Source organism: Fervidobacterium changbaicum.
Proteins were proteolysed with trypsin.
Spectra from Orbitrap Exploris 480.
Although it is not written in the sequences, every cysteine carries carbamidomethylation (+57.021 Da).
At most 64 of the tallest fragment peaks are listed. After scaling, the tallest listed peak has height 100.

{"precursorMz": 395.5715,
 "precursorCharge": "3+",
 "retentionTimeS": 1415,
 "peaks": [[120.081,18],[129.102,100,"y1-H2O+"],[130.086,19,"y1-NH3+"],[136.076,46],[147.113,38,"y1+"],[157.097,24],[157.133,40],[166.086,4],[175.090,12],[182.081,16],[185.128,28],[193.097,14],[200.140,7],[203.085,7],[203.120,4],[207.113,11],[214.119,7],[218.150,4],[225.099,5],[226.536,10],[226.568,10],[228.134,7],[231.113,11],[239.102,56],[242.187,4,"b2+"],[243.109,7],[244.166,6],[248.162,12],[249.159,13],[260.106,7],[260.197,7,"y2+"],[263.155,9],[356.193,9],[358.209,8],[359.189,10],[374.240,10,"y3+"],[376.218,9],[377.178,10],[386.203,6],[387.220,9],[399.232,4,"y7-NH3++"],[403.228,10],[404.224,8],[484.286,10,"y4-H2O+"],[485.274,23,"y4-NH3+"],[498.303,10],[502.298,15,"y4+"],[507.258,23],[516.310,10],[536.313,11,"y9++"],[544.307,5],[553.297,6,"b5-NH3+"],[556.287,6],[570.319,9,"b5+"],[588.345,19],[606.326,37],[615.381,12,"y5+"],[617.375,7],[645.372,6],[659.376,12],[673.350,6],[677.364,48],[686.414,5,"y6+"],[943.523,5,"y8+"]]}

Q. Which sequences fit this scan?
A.
* IKEQALQNIK | 0.99

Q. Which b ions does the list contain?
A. b2 and b5.

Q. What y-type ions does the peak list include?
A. y1, y2, y3, y4, y5, y6, y8 and y9.

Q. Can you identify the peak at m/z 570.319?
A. Assignment for m/z 570.319: b5+, i.e. the first 5 residues (IKEQA), charge 1+.

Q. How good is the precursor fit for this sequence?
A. Using the theoretical m/z of 395.5714, one obtains an error of +0.2 ppm.